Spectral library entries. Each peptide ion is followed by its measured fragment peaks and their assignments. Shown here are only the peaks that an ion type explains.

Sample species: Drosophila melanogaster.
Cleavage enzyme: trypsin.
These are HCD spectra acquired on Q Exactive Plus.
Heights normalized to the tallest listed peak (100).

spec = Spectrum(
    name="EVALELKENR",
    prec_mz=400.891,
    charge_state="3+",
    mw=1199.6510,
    mz_values=[84.045,86.097,102.055,143.118,157.134,171.113,175.119,185.129,201.124,211.108,215.139,243.134,265.140,273.653,289.162,314.171,330.196,385.712,394.717,418.205,451.259,486.777,546.299,659.383,788.426],
    intensity_values=[10.0,100.0,10.2,11.5,40.8,7.6,10.3,33.1,25.2,11.9,10.5,13.6,6.0,6.2,17.7,14.4,19.8,79.4,34.5,20.7,45.8,98.2,23.1,22.1,22.1],
    annotation=["imm. E-18","imm. L/I","a1","internal VA-28","internal AL-28","internal VA","y1","internal AL","a2","b2-18","internal LE-28","internal LE","y4-17(2+)","y4(2+)","y2","internal ALE","y5(2+)","y6-18(2+)","y6(2+)","y3","y7(2+)","y8(2+)","y4","y5","y6"]
)
Conf.: almost certain, 99%

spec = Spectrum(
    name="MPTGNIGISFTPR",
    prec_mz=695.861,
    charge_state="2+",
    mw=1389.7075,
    mz_values=[104.053,120.081,171.113,175.119,199.108,201.106,229.101,272.172,330.148,370.173,483.257,484.186,501.213,520.289,607.320,630.341,686.857,687.353,720.408,777.426,890.510,1004.556,1061.575,1162.622,1259.675],
    intensity_values=[25.8,75.5,9.6,10.7,10.0,16.1,10.8,17.8,15.4,7.9,9.9,9.4,12.2,8.2,39.6,67.0,11.5,11.9,13.4,100.0,21.2,12.1,32.4,41.6,14.9],
    annotation=["imm. M","imm. F","internal IG","y1","internal PT","a2","b2","y2","b3","internal PTGN","internal PTGNI","b5-17","b5","y4","y5","y12(2+)","parent-18(2+)","parent-17(2+)","y6","y7","y8","y9","y10","y11","y12"]
)
Conf.: almost certain, 99%

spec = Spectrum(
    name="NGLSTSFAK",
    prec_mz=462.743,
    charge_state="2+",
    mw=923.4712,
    mz_values=[84.081,86.097,87.056,120.081,129.102,130.086,144.077,147.113,172.072,218.150,268.129,285.156,452.250,453.739,553.299,640.330,753.414,810.436],
    intensity_values=[22.5,100.0,22.2,8.6,25.6,9.5,14.0,16.4,41.5,9.2,8.6,23.5,8.3,6.9,11.4,61.7,11.6,8.8],
    annotation=["imm. K-17","imm. L/I","a1","imm. F","y1-18","y1-17","a2","y1","b2","y2","b3-17","b3","y4","parent-18(2+)","y5","y6","y7","y8"]
)
Conf.: almost certain, 99%

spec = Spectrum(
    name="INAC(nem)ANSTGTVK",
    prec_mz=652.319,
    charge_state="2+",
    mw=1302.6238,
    mz_values=[129.103,130.086,147.113,158.093,186.088,200.140,211.108,228.134,299.172,404.251,503.237,505.299,592.331,595.779,706.374,777.410,1005.467,1076.505,1190.548],
    intensity_values=[17.7,8.4,16.1,14.5,13.9,14.6,21.9,100.0,29.5,10.2,8.4,8.8,17.4,8.5,31.4,52.1,59.4,97.7,24.3],
    annotation=["y1-18","y1-17","y1","internal NA-28","internal NA","a2","b2-17","b2","b3","y4","y9(2+)","y5","y6","y11(2+)","y7","y8","y9","y10","y11"]
)
Conf.: almost certain, 99%